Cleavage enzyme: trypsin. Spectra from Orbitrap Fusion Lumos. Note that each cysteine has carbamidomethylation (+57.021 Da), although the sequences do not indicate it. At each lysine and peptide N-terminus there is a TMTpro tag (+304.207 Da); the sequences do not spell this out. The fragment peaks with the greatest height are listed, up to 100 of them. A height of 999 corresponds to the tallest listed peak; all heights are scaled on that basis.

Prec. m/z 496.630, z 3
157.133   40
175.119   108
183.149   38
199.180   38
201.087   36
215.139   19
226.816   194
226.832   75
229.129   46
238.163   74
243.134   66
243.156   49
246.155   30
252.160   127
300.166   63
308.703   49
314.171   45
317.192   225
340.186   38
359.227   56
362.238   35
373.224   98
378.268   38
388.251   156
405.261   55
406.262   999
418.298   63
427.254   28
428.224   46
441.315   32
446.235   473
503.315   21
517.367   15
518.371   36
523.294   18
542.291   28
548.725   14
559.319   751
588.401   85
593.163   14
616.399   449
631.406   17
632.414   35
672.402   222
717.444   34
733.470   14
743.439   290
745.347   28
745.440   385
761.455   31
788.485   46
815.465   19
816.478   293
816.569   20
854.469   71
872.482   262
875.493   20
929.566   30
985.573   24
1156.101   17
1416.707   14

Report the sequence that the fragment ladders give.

For the precursor at m/z 496.630 in charge state 3+, the neutral mass is 1486.868 Da.

The y series is read from the C-terminus and starts from water plus a proton (19.018):
y1 175.119: +156.101 = R
y2 246.155: +71.036 = A
y3 317.192: +71.037 = A
y4 446.235: +129.043 = E
y5 559.319: +113.084 = L/I
y6 672.402: +113.083 = L/I
y7 743.439: +71.037 = A
y8 872.482: +129.043 = E
y9 985.573: +113.091 = L/I
Interval from the last y ion to the full peptide (MH+): 502.30 = a gap (could be P + T, after taking off the terminal +304.21, in either order)

In the b series, reading runs from the N-terminus and begins at a proton (1.007):
b1 406.262: +405.255 = T with the terminal +304.21
b2 503.315: +97.053 = P
b3 616.399: +113.084 = L/I
b4 745.440: +129.041 = E
b5 816.478: +71.038 = A
b6 929.566: +113.088 = L/I

The matched sequence, TPIEAIIEAAR, has a theoretical mass of 1486.868 Da. The masses do not tell L from I, so that choice is not read from the ladders.

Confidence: very strong, 99%
Matched peaks: 175.12 y1, 201.09 int EA, 215.14 int IE-CO, 229.13 y2-NH3, 243.13 int IE, 246.16 y2, 300.17 y3-NH3, 314.17 int IEA, 317.19 y3, 340.19 int PIE, 378.27 a1, 406.26 b1, 427.25 int IEAI, 428.22 y4-H2O, 446.24 y4, 503.32 b2, 542.29 y5-NH3, 559.32 y5, 588.40 a3, 616.40 b3, 672.40 y6, 717.44 a4, 743.44 y7, 745.44 b4, 788.49 a5, 816.48 b5, 854.47 y8-H2O, 872.48 y8, 929.57 b6, 985.57 y9